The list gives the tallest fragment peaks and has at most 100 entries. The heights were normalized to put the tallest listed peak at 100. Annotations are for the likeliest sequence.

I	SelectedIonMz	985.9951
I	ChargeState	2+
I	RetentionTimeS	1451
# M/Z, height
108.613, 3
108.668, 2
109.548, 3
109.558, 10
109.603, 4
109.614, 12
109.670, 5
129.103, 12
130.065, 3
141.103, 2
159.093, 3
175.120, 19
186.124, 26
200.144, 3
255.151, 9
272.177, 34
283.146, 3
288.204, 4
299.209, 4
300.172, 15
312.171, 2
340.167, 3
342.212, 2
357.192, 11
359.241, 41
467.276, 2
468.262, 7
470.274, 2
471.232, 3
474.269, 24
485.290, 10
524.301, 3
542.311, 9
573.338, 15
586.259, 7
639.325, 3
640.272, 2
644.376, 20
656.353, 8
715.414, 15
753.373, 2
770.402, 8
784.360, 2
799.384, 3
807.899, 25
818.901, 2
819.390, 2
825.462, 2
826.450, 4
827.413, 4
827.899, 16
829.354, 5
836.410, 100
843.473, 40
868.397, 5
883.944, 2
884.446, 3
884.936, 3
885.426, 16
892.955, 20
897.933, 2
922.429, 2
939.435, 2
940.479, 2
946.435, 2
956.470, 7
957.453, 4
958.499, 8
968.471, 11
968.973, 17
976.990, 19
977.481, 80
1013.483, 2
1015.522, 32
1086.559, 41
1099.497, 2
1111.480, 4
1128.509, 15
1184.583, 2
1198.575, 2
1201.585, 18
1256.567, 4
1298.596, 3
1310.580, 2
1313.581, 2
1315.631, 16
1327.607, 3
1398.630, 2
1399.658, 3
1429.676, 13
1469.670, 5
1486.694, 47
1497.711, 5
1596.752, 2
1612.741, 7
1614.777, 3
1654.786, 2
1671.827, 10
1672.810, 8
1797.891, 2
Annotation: immonium W (159.09); y1 (175.12); internal-GK (186.12); a2 (272.18); y2 (288.20); internal-LGK (299.21); b2 (300.17); y3-NH3 (342.21); b3 (357.19); y3 (359.24); b4-H2O (467.28); b4-NH3 (468.26); y4 (474.27); b4 (485.29); b5-H2O (524.30); b5 (542.31); y5 (573.34); b6-NH3 (639.33); y6 (644.38); b6 (656.35); y7 (715.41); b7-NH3 (753.37); b7 (770.40); y16-NH3(2+) (799.38); y16(2+) (807.90); y8-H2O (825.46); y8-NH3 (826.45); y17-NH3(2+) (827.90); y17(2+) (836.41); y8 (843.47); b8-NH3 (868.40); y18-H2O(2+) (883.94); y18-NH3(2+) (884.45); b8 (885.43); y18(2+) (892.96); b9-NH3 (939.44); b9 (956.47); y9 (958.50); prec-H2O(2+) (976.99); prec-NH3(2+) (977.48); b10 (1013.48); y10 (1015.52); y11 (1086.56); b11-NH3 (1111.48); b11 (1128.51); y12 (1201.59); b12 (1256.57); y13-NH3 (1298.60); b13-NH3 (1310.58); y13 (1315.63); b13 (1327.61); y14 (1429.68); y15-NH3 (1469.67); y15 (1486.69); b15 (1497.71); b16 (1612.74); y16 (1614.78); y17-NH3 (1654.79)
Top hit: WLGKGNNDAGDQAAVDALR, 99%
PTMs: none
Elemental formula: C83H131N27O29
Theoretical neutral mass: 1969.9606 Da
Precursor error: +7.6 ppm
Bond coverage: 18 of 18
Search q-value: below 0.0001
Protein: Fructose-1,6-bisphosphatase (glpX, Q72BU5)
Taxon: Nitratidesulfovibrio vulgaris
Neutral mass: 1969.976 Da

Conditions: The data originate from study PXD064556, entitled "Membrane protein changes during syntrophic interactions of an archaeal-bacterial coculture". The study's record names Nitratidesulfovibrio vulgaris str. Hildenborough and Methanococcus maripaludis S2. Experimental condition: material: whole cells; medium: CCMA medium, anaerobic, 37 °C; time: stationary phase. The digest was prepared with trypsin. Fragmentation: HCD; instrument: Orbitrap Exploris 480.